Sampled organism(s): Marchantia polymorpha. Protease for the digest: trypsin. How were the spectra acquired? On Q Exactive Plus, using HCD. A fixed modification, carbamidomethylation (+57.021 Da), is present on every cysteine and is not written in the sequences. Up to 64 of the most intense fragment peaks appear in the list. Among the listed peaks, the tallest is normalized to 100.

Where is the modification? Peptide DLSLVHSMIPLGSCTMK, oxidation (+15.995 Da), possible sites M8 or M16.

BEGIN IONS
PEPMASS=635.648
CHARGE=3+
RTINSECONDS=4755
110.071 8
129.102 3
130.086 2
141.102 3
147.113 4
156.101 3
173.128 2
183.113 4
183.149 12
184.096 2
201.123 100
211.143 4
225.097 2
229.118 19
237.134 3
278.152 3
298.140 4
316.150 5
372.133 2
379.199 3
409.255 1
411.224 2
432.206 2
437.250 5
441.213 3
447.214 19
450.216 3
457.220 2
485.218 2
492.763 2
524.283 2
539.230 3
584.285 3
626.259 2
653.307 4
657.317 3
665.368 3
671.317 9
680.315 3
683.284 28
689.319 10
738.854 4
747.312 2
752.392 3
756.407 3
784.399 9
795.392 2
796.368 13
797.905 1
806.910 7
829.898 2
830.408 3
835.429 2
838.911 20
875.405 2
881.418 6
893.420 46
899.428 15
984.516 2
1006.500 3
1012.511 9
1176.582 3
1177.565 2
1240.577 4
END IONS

The assignment to M8 agrees with y8++ at 447.214, y6 at 683.284 and y8 at 893.420, while the assignment to M16 does not. Answer: M8 (DLSLVHSM(+15.99)IPLGSCTMK).

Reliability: 0.99
Peaks accounted for:
110.071  imm H
129.102  y1-H2O
130.086  y1-NH3
147.113  y1
183.149  int. IP-CO
201.123  a2
211.143  int. IP
225.097  int. HS
229.118  b2
237.134  int. VH
278.152  y2
298.140  b3-H2O
316.150  b3
372.133  int. HSM(+15.99)
379.199  y3
411.224  b4-H2O
437.250  int. SLVH
441.213  b8-H2O++
447.214  y8++
450.216  b8++
485.218  int. HSM(+15.99)I
539.230  y4
626.259  y5
657.317  y12-CH4SO++
680.315  y12-H2O++
683.284  y6
689.319  y12++
738.854  y13++
752.392  b7
795.392  y14++
796.368  y7
806.910  y15-CH4SO++
829.898  y15-H2O++
835.429  b8-CH4SO
838.911  y15++
875.405  y8-H2O
881.418  b8-H2O
893.420  y8
899.428  b8
984.516  a9
1006.500  y9
1012.511  b9
1240.577  y11